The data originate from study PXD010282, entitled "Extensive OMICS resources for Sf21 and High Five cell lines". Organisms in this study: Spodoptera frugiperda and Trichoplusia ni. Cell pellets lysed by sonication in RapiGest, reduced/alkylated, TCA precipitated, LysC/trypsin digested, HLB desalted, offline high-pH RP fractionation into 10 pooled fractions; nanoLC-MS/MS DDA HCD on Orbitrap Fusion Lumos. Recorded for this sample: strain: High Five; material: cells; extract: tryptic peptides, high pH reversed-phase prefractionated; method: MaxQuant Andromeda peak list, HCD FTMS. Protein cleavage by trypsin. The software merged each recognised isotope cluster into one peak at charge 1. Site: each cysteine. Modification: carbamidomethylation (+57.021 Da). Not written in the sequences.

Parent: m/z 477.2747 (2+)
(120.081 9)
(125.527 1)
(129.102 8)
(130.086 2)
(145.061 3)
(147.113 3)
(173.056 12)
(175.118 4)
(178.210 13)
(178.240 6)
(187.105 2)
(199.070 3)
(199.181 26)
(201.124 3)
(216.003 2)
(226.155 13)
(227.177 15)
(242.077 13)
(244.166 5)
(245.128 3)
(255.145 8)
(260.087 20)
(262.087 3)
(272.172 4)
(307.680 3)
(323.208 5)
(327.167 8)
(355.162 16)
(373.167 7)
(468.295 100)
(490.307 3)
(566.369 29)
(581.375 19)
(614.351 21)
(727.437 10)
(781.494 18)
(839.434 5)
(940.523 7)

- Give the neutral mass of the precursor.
  952.535 Da. Working: subtract the proton mass 1.00728 from the m/z, then multiply by 2.

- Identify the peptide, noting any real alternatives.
  [Carbamyl]-ESLLPVPR
Posterior probability: 0.90

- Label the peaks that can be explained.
  a(1)+ 145.061 | b(1)+ 173.056 | y(1)+ 175.118 | internal LL-CO 199.181 | internal SL 201.124 | internal LL 227.177 | b(2)-H2O+ 242.077 | y(2)-NH3+ 255.145 | b(2)+ 260.087 | y(2)+ 272.172 | b(3)-H2O+ 355.162 | b(3)+ 373.167 | y(4)+ 468.295 | y(5)+ 581.375 | y(7)+ 781.494